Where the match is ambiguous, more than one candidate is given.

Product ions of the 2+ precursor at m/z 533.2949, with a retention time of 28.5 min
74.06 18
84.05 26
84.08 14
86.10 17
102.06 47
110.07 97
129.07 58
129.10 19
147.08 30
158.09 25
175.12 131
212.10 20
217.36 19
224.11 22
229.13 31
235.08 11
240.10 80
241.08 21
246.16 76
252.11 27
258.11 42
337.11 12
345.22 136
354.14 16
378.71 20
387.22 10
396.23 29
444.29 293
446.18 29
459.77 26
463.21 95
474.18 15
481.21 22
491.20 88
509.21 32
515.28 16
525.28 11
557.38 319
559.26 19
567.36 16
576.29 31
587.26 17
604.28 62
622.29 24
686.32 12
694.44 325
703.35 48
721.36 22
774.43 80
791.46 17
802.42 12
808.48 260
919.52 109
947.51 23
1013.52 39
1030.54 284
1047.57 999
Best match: EQNHLVVAR, high
Chemical formula: C45H76N16O14 | Protein: Histone-binding protein RBBP7 (RBBP7, Q16576) | Residues the ladder does not order: E1-Q2
Peak labels: 175.12 y1; 246.16 y2; 345.22 y3; 444.29 y4; 557.38 y5; 694.44 y6; 808.48 y7; 258.11 b2; 509.21 b4; 622.29 b5; 721.36 b6; 158.09 y1-NH3; 229.13 y2-NH3; 791.46 y7-NH3; 396.23 y7-NH3++; 919.52 y8-NH3; 240.10 b2-H2O; 241.08 b2-NH3; 354.14 b3-H2O; 491.20 b4-H2O; 604.28 b5-H2O; 703.35 b6-H2O; 802.42 b7-H2O; 102.06 a1; 481.21 a4; 224.11 NH-CO internal; 252.11 NH internal; 84.05 E-H2O immonium; 86.10 L/I immonium; 110.07 H immonium

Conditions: Sample: Homo sapiens. Was there a digestion step? No, the peptides were measured without protease treatment. Instrument used: orbitrap.